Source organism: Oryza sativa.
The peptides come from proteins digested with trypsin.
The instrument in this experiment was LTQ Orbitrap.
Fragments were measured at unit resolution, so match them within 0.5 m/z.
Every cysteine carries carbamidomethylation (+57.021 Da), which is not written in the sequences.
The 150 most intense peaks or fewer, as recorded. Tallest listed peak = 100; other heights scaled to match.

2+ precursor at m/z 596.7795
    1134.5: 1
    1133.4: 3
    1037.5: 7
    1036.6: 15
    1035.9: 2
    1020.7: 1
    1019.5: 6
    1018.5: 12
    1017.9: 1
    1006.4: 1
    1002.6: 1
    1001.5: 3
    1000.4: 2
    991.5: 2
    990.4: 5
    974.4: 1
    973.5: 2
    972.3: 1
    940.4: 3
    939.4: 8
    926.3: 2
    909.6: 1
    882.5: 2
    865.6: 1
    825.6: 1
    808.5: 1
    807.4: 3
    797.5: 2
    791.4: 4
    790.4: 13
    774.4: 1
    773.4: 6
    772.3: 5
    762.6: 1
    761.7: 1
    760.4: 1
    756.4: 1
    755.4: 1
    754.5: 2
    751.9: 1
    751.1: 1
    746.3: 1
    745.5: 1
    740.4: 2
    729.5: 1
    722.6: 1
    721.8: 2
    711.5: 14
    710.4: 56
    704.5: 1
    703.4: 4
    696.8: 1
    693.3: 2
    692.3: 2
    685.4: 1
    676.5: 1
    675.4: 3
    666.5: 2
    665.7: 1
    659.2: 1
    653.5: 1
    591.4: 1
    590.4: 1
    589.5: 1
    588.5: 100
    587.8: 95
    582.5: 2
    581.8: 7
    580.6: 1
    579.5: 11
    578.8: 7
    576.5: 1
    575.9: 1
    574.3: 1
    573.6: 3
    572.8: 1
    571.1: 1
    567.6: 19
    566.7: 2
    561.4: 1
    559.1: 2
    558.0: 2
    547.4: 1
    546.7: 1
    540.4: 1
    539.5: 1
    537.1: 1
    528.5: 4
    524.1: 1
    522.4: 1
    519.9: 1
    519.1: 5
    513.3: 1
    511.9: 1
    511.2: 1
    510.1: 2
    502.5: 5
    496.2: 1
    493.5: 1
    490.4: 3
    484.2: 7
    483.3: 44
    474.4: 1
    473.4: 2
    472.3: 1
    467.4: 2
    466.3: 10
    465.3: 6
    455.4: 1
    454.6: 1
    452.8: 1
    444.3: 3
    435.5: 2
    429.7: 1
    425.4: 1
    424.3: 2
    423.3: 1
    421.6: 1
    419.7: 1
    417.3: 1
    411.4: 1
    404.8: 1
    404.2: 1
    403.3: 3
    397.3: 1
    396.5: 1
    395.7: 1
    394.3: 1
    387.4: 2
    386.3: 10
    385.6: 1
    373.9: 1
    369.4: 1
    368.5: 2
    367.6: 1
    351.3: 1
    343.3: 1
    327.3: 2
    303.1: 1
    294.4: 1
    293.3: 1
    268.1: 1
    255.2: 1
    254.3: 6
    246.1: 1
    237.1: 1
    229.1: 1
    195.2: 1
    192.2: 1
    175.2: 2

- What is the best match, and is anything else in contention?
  {"RPGGDGYSPMR": "99%"}

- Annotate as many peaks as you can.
  m/z 175.2: y1
m/z 254.3: b2
m/z 386.3: y3-NH3
m/z 387.4: y3-NH3 isotope
m/z 403.3: y3
m/z 465.3: b5-H2O
m/z 466.3: b5-NH3
m/z 467.4: b5-NH3 isotope
m/z 483.3: b5
m/z 484.2: b5 isotope
m/z 490.4: y4
m/z 587.8: prec-H2O 2+
m/z 675.4: a7
m/z 703.4: b7
m/z 704.5: b7 isotope
m/z 710.4: y6
m/z 711.5: y6 isotope
m/z 772.3: b8-H2O
m/z 773.4: b8-NH3
m/z 774.4: b8-NH3 isotope
m/z 790.4: b8
m/z 791.4: b8 isotope
m/z 807.4: y7-H2O
m/z 808.5: y7-H2O isotope
m/z 939.4: y9
m/z 940.4: y9 isotope
m/z 1001.5: b10-NH3
m/z 1002.6: b10-NH3 isotope
m/z 1018.5: b10
m/z 1036.6: y10
m/z 1037.5: y10 isotope

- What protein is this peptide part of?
  Plastid protein (OSJNBa0019F11.29-2, Q8H656), residues 57 to 67.

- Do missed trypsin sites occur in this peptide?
  No site was missed.

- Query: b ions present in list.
  b2, b5, b7, b8 and b10.